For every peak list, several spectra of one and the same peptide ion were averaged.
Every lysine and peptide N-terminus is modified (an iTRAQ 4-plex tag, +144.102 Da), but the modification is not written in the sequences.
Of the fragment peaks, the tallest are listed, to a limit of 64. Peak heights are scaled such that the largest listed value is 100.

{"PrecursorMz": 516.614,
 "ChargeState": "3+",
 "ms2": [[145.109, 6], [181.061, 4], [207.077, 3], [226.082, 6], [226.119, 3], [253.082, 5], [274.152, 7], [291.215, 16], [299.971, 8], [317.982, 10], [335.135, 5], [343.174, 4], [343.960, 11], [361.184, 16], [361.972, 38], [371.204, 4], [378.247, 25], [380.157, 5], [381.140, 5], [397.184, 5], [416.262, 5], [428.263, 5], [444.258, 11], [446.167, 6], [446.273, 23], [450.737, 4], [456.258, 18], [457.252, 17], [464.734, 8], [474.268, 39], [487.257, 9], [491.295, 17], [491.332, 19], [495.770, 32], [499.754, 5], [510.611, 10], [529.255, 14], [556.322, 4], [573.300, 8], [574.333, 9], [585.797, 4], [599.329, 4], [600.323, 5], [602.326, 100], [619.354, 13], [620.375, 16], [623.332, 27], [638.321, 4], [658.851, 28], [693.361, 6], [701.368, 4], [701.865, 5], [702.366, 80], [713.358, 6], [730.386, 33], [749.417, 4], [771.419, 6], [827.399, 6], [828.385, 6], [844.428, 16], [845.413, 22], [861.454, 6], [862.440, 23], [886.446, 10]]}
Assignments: 291.215 y1, 378.247 y2, 491.332 y3, 620.375 y4, 749.417 y5, 623.332 y9(2+), 658.851 y10(2+), 464.734 b7(2+), 529.255 b8(2+), 585.797 b9(2+), 510.611 p-H2O(3+), 145.109 intact tag
Suggested sequence: SAPDRQEEISK (99%)
Modifications: only the fixed ones; Calculated mass: 1546.8195 Da; Bond coverage: 7 of 10; Order taken from the database: P3-Q6

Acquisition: Organism: Plasmodium falciparum. Method used for fragmentation: HCD.